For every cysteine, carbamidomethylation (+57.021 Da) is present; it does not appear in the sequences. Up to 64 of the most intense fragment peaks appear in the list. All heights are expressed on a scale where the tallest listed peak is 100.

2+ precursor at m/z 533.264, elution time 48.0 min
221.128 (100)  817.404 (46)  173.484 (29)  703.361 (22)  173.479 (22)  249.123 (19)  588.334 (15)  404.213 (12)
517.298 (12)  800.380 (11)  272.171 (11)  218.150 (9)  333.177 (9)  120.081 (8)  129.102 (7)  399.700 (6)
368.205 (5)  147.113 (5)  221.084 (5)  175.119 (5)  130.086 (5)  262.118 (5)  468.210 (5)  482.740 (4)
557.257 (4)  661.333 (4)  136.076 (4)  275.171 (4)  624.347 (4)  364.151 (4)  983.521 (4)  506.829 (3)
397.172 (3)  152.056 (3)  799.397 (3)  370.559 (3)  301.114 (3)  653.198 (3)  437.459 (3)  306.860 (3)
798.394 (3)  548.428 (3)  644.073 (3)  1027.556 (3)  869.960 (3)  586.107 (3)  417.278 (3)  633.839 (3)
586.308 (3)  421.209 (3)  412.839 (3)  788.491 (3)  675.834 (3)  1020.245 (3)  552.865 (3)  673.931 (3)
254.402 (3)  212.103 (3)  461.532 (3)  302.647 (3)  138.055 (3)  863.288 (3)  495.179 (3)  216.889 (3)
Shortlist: {"TFNDALADAK": "high"}
Modifications: none | Formula: C46H72N12O17 | Explained intensity: 58% | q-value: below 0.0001 | Neutral mass: 1064.513 Da
Marked peaks:
m/z 147.113: y1
m/z 218.150: y2
m/z 333.177: y3
m/z 404.213: y4
m/z 517.298: y5
m/z 588.334: y6
m/z 703.361: y7
m/z 817.404: y8
m/z 482.740: y9²⁺
m/z 249.123: b2
m/z 129.102: y1-H2O
m/z 130.086: y1-NH3
m/z 799.397: y8-H2O
m/z 800.380: y8-NH3
m/z 221.128: a2
m/z 262.118: FN internal
m/z 301.114: NDA internal
m/z 120.081: F immonium

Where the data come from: Source species: Chlamydomonas reinhardtii. Recorded for this sample: material: soluble secretome of mating gametes; extract: SDS-PAGE gel slice, tryptic digest. Proteins were proteolysed with trypsin. Setup: Orbitrap Fusion, HCD.